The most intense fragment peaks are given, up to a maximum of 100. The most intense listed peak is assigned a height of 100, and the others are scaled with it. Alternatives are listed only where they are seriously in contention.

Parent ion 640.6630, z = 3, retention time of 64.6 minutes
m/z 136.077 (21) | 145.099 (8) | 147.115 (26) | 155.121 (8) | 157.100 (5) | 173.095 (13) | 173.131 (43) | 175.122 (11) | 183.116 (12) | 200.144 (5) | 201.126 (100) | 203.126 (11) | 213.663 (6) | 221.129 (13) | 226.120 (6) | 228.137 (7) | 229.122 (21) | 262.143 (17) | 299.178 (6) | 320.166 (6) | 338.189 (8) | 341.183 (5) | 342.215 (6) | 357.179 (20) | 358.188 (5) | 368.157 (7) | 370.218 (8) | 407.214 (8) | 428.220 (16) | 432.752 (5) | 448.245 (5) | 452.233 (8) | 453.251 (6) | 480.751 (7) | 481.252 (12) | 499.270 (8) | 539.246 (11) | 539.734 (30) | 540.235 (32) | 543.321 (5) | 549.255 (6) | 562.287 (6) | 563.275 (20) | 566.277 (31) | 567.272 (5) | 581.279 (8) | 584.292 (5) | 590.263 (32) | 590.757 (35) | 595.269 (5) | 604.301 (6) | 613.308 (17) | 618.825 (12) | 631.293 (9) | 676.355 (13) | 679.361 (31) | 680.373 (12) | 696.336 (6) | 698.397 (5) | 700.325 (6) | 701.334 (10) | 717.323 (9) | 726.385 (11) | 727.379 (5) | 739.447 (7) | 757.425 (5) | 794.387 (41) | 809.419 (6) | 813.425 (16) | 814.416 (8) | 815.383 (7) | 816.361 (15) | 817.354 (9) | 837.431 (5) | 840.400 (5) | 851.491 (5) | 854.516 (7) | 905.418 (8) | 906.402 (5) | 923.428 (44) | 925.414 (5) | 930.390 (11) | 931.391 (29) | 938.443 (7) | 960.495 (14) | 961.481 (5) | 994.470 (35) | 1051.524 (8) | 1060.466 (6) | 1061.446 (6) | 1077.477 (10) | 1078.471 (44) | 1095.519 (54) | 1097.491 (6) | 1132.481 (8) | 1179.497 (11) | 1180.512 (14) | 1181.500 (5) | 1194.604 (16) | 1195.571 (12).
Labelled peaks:
136.08,Y immonium
145.10,int. TA-CO
173.10,int. TA
175.12,y1
200.14,int. LN-CO
201.13,a2
228.14,int. LN
229.12,b2
338.19,y2
357.18,b3
428.22,b4
452.23,y3
481.25,b5-H2O
539.25,b6-NH3
549.26,y4-NH3
566.28,y4
613.31,b7
679.36,y5
698.40,a8
726.39,b8
794.39,y6
837.43,y16-H2O^2+
905.42,y7-H2O
906.40,y7-NH3
923.43,y7
960.50,precursor^2+
994.47,y8
1095.52,y9
1194.60,y10
Candidate: DIQAAGGIVTAEDLNNYR [very strong, 99%]
PTMs: none | Chemical formula: C81H130N24O30 | Monoisotopic mass: 1918.9385 Da | Error: +14.9 ppm | Backbone bonds with an ion: 14 of 17 | Observed mass: 1918.967 Da | Order not shown by the fragments: D1-I2, A5-G7

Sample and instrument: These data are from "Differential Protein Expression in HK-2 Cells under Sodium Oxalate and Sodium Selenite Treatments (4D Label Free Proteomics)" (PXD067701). The sample analysed here came from Homo sapiens. Recorded for this sample: strain: HK-2; material: cells; treatment: sodium oxalate. The peptides result from digestion with trypsin. Precursors were fragmented using HCD; instrument: Q Exactive.